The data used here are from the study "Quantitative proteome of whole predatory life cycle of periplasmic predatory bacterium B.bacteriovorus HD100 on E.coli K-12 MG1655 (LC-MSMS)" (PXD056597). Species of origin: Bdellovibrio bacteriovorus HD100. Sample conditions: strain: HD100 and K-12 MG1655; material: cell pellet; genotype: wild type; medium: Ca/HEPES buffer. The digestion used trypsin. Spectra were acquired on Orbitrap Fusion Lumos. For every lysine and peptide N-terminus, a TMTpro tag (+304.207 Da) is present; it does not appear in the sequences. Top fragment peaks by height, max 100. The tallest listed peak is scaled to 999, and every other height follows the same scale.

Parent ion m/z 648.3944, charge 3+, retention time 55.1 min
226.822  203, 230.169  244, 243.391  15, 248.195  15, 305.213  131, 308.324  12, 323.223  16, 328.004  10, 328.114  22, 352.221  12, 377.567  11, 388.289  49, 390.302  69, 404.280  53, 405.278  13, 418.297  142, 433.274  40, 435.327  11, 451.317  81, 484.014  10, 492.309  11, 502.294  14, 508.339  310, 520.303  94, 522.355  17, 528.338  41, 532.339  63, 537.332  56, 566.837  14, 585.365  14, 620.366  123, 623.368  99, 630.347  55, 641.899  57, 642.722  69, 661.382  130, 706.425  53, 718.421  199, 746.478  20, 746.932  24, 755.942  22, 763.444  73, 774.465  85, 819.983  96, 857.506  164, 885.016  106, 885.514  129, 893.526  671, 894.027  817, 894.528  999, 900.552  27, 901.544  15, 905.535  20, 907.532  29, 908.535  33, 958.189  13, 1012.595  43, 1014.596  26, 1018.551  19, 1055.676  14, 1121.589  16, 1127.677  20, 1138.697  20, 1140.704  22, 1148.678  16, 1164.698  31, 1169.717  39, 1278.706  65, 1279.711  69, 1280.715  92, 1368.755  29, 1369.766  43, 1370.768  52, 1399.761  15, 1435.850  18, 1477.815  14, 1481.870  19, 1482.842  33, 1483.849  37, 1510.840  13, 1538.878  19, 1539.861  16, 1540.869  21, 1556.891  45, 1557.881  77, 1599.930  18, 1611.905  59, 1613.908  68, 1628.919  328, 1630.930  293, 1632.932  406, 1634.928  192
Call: LNELNKDGK (almost certain, 99%)
Cleavages seen: 8 of 8
Protein's organism: Bdellovibrio bacteriovorus
Neutral mass: 1942.161 Da
Order not fixed by the main ion series: none
Interpreted peaks:
* 305.213 = intact tag
* 390.302 = a1
* 418.297 = b1
* 451.317 = y1
* 508.339 = y2
* 528.338 = y4++
* 532.339 = b2
* 585.365 = y5++
* 623.368 = y3
* 641.899 = y6++
* 642.722 = precursor-NH3+++
* 661.382 = b3
* 706.425 = y7++
* 718.421 = b7++
* 746.932 = b8++
* 763.444 = y8++
* 774.465 = b4
* 1055.676 = y4
* 1169.717 = y5
* 1435.850 = b7